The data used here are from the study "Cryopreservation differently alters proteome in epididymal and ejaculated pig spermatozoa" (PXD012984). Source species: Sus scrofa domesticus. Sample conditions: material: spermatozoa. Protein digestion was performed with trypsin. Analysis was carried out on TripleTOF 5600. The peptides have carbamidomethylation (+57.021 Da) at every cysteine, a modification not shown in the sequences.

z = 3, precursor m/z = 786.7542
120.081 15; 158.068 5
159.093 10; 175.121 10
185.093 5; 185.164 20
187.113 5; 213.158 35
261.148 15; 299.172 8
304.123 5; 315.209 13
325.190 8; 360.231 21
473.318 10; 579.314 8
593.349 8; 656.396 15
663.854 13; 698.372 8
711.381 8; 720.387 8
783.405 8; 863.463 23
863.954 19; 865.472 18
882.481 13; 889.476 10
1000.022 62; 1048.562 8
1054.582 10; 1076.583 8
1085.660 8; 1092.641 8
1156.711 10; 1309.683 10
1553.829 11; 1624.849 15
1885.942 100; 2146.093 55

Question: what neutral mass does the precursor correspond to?
2357.241 Da, the result of (m/z minus 1.00728) times 3.

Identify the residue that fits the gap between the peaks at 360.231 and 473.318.
A gap of 113.087 fits leucine or isoleucine (L/I), residue mass 113.084.

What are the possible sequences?
* VLFICTANITETIPEPLRDR, probability 99%

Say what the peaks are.
y1 at 175.121, y5 at 656.396, y7 at 882.481, y11++ at 663.854, y12++ at 720.387, y13 at 1553.829, y14 at 1624.849, y15++ at 863.463, y16 at 1885.942, y17++ at 1000.022, y18 at 2146.093, b2 at 213.158, b3 at 360.231, b4 at 473.318, y11-NH3 at 1309.683, y12-H2O++ at 711.381, a2 at 185.164, int ANI at 299.172, immonium F at 120.081

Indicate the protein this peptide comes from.
Lon protease homolog, mitochondrial (LONP1, A0A8D1J7Z7), residues 633 to 652.

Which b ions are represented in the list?
b2, b3 and b4.

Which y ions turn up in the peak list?
y1, y5, y7, y11, y12, y13, y14, y15, y16, y17 and y18.

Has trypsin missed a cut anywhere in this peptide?
Cleavage did not occur after R18; the total is 1.